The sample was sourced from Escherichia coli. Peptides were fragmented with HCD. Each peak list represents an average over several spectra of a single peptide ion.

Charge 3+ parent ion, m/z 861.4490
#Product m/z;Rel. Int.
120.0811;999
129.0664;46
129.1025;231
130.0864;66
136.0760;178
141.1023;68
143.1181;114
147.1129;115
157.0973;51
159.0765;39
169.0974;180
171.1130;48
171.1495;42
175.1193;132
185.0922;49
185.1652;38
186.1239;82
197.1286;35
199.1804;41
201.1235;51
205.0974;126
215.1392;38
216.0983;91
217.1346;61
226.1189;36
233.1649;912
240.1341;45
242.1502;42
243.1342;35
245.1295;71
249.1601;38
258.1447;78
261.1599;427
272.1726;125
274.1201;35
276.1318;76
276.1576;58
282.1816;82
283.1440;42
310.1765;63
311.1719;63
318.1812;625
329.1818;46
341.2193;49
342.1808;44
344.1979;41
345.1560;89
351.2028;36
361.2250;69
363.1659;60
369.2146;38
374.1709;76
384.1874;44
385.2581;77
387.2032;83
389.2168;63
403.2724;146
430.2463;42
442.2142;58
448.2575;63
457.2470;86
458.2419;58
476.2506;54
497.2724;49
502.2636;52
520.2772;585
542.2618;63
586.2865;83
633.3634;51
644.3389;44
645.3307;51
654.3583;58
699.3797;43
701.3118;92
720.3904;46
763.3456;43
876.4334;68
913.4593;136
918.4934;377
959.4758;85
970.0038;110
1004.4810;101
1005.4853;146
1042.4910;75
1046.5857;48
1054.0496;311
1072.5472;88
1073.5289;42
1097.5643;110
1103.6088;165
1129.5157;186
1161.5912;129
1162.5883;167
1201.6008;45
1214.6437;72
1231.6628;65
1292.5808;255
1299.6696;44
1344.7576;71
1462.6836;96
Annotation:
147.1129,y1
276.1576,y2
520.2772,y4
633.3634,y5
720.3904,y6
918.4934,y8
1046.5857,y9
1103.6088,y10
1231.6628,y11
1344.7576,y12
913.4593,y16^2+
970.0038,y17^2+
1054.0496,y19^2+
1097.5643,y20^2+
1161.5912,y22^2+
261.1599,b2
318.1812,b3
389.2168,b4
476.2506,b5
644.3389,b7
1004.4810,b10
129.1025,y1-H2O
130.0864,y1-NH3
258.1447,y2-H2O
502.2636,y4-H2O
1214.6437,y11-NH3
458.2419,b5-H2O
233.1649,a2
361.2250,a4
448.2575,a5
129.0664,internal GA
141.1023,internal PA-CO
157.0973,internal SP-CO
159.0765,internal AS
169.0974,internal PA
185.0922,internal SP
186.1239,internal GK
201.1235,internal SL
205.0974,internal FG
216.0983,internal GAS
217.1346,internal PF-CO
242.1502,internal LQ
245.1295,internal PF
274.1201,internal IC[+57.0215]
276.1318,internal FGA
282.1816,internal PAI
345.1560,internal AIC[+57.0215]
363.1659,internal FGAS
369.2146,internal SPAI
374.1709,internal PFE
442.2142,internal PAIC[+57.0215]
120.0811,imm(F)
ID: LFGASPAIC[+57.0215]SSFLQGKPTSLPFEK 0.99
Chemical formula: C119H184N28O34S | Monoisotopic mass: 2581.3250 Da | Matched intensity: 68% | Bonds covered: 17 of 23 | From protein: Glutamate--cysteine ligase (gshA, P0A6W9) | Position in protein: 197-220 | Taxon: Escherichia coli